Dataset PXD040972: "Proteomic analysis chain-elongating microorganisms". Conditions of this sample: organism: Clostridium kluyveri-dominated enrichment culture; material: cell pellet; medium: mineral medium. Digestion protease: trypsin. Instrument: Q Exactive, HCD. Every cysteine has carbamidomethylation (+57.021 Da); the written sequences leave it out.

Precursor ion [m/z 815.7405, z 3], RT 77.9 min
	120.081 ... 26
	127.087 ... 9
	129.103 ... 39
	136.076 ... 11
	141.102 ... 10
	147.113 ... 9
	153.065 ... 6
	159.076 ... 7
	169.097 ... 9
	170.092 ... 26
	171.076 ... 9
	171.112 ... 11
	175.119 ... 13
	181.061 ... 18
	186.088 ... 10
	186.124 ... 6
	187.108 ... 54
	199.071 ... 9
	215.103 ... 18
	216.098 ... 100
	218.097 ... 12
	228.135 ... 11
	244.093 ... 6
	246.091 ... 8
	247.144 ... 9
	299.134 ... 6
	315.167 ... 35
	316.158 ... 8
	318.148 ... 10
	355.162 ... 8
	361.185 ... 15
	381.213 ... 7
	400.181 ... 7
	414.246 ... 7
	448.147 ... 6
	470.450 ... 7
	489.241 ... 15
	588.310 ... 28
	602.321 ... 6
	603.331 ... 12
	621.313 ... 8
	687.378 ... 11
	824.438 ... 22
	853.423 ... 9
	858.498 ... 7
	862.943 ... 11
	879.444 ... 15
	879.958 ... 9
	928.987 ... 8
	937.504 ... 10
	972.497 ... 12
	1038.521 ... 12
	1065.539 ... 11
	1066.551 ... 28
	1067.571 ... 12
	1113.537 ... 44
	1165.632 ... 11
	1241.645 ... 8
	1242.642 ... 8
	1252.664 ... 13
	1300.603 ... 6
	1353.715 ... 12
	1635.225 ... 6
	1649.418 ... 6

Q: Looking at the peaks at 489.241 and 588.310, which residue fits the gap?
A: Gap: 99.069 | Match: valine (V) | Residue mass: 99.068

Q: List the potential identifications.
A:
#1 SQVFSTAADGQTSVEIHVVQGER 0.99

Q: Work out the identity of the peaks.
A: F immonium = 120.081, y1 = 175.119, b2-NH3 = 199.071, b2 = 216.098, internal ADG = 244.093, b3 = 315.167, y3 = 361.185, y4 = 489.241, y5 = 588.310, y6 = 687.378, y7 = 824.438, y10 = 1165.632, y11 = 1252.664, y12 = 1353.715